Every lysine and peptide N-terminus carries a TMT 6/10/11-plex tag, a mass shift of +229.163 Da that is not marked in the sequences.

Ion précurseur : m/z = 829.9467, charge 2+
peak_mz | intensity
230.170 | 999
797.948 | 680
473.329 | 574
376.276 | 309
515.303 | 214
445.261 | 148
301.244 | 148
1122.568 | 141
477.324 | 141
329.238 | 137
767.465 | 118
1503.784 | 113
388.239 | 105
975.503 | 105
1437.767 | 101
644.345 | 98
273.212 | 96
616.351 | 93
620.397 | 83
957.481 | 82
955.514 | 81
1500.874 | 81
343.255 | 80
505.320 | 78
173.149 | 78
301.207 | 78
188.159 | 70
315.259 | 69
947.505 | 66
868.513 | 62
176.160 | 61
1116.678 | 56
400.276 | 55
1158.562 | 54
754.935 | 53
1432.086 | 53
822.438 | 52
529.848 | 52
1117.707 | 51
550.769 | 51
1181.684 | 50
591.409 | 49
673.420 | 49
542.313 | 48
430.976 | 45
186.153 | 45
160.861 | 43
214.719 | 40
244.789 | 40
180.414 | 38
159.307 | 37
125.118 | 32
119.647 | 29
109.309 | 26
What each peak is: cleaved tag 230.170, precursor-CH4SO 2+ 797.948, y2 473.329, y1 376.276, b3 515.303, a1 301.244, b8-CH4SO 1122.568, b1 329.238, y4 767.465, b7-CH4SO 975.503, b4 644.345, a4 616.351, y3 620.397, y5 868.513, b2 400.276
Leading candidate: VADEM[Oxidation]TFFPK [99%]
Modified residues: oxidation on M5 | Elemental formula: C71[13C]8H121N13[15N]2O21S | Calculated monoisotopic mass: 1657.8791 Da | Precursor error: -0.2 ppm | Share of listed intensity explained: 60% | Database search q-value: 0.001 | Species: Canis lupus | Measured neutral mass: 1657.879 Da | Order taken from the database: none

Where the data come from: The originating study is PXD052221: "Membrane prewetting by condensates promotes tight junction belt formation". organism=Canis lupus familiaris. Conditions of this sample: strain: MDCK-II. Enzyme used for proteolysis: trypsin. Instrument: Orbitrap Fusion Lumos.